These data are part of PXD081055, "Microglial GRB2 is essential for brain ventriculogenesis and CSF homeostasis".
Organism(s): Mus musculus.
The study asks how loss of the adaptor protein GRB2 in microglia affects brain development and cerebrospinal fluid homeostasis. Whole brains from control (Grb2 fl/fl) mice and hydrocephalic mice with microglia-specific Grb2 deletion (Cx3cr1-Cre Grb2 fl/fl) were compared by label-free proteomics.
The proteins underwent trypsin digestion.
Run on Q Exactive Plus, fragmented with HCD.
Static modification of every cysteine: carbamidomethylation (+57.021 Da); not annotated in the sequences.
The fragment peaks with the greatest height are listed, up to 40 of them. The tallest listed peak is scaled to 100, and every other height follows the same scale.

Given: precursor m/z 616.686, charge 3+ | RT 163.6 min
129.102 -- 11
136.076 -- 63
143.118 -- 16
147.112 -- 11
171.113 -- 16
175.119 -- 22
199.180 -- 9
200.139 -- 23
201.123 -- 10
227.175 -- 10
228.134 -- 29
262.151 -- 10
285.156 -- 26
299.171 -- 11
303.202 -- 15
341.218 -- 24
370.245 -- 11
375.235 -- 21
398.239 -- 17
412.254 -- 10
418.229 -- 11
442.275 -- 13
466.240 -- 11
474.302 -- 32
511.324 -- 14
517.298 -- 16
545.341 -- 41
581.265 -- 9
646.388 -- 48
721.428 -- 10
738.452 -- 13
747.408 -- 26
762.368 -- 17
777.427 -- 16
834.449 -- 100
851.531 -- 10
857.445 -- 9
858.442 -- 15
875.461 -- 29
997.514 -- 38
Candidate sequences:
#1 VANILINLYGMTAVLSR - high
Molecular formula: C83H142N22O23S
Matched intensity: 77%
Source protein: Complex I assembly factor ACAD9, mitochondrial (Acad9, Q8JZN5)
Position in protein: 537-553
Taxon: Mus musculus
Neutral mass: 1847.036 Da
Stretches of unproven order: V1-A2, I6-N7
Interpreted peaks:
129.102 -- 11 ?
136.076 -- 63 immonium Y
143.118 -- 16 a2
147.112 -- 11 ?
171.113 -- 16 b2
175.119 -- 22 y1
199.180 -- 9 int(IL-CO)
200.139 -- 23 int(NI-CO)
201.123 -- 10 int(LS)
227.175 -- 10 int(IL)
228.134 -- 29 int(NI)
262.151 -- 10 y2
285.156 -- 26 b3
299.171 -- 11 int(ANI)
303.202 -- 15 ?
341.218 -- 24 int(NIL)
370.245 -- 11 a4
375.235 -- 21 y3
398.239 -- 17 b4
412.254 -- 10 int(ANIL)
418.229 -- 11 ?
442.275 -- 13 ?
466.240 -- 11 ?
474.302 -- 32 y4
511.324 -- 14 b5
517.298 -- 16 ?
545.341 -- 41 y5
581.265 -- 9 ?
646.388 -- 48 y6
721.428 -- 10 b7-NH3
738.452 -- 13 b7
747.408 -- 26 ?
762.368 -- 17 ?
777.427 -- 16 y7
834.449 -- 100 y8
851.531 -- 10 b8
857.445 -- 9 ?
858.442 -- 15 ?
875.461 -- 29 ?
997.514 -- 38 y9
Likely co-fragmented peptide: LGFSEVELVQMVVDGVK (3+, m/z 617.00): y1 147.112, y3 303.202, y4 418.229, y5 517.298, y7 747.408, b7 762.368, y8 875.461